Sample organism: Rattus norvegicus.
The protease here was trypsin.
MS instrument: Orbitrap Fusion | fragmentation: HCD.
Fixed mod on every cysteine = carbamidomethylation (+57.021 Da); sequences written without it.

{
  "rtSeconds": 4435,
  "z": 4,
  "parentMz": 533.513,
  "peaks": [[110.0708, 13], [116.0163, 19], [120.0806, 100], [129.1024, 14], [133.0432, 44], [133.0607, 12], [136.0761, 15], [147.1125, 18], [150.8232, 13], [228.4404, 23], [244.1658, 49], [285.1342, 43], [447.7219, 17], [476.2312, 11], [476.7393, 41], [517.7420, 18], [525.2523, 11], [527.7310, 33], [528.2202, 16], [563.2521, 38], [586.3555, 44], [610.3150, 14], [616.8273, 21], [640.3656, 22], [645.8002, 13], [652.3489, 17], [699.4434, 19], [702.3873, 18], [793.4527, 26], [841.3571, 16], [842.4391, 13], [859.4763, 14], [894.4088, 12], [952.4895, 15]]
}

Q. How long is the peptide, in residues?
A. Length: 17 residues.

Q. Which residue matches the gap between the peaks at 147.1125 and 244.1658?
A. Observed difference: 97.0533. Matching residue: proline (P). Residue mass: 97.0528.

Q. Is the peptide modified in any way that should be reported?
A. Modifications to report: none.

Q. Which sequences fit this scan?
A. FHPEHFVCAFCLTQLPK (prob. 0.99)

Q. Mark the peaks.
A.
y1 +K 147.1125
y2 +P 244.1658
y5 +TQL 586.3555
y6 +L 699.4434
y7 +C 859.4763
b2 +FH 285.1342
b7++ 447.7219
b8++ +C 527.7310
b9++ +A 563.2521
y1-H2O 129.1024
y7-NH3 842.4391
immonium H 110.0708
immonium F 120.0806
immonium C(cam) 133.0432